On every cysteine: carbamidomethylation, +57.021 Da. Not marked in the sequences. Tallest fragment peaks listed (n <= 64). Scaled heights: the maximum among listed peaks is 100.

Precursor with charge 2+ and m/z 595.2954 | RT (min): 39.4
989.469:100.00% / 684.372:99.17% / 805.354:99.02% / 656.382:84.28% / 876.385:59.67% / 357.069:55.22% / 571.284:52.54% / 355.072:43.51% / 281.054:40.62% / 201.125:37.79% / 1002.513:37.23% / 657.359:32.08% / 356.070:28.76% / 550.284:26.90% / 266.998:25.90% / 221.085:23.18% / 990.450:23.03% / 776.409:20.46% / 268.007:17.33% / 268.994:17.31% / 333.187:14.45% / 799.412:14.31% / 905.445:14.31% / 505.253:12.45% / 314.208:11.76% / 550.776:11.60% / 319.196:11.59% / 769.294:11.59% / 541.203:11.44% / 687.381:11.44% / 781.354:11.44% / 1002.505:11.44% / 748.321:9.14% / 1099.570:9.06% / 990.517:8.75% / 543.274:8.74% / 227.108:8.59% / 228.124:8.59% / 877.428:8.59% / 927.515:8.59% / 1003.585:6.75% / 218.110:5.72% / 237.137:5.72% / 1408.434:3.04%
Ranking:
* TVLAGQDGDWK (99%)
Mods: none
Mass error: -1.1 ppm
Explained intensity: 29%
Residues whose order the peaks leave open: T1-V2, Q6-D9, W10-K11
Fragment annotation: {"b2": 201.125, "b3": 314.208, "y2": 333.187, "y6": 748.321, "y7": 805.354, "y8": 876.385, "y9": 989.469}

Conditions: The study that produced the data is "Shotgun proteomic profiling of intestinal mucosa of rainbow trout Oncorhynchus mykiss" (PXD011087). Taxonomy: Oncorhynchus mykiss. The sample: material: posterior intestinal mucosa; treatment: Yersinia ruckeri biotype 1 (CSF007-82) bath exposure; time: 3 days post exposure; extract: FASP tryptic digest. The protease here was trypsin. Run on TripleTOF 5600.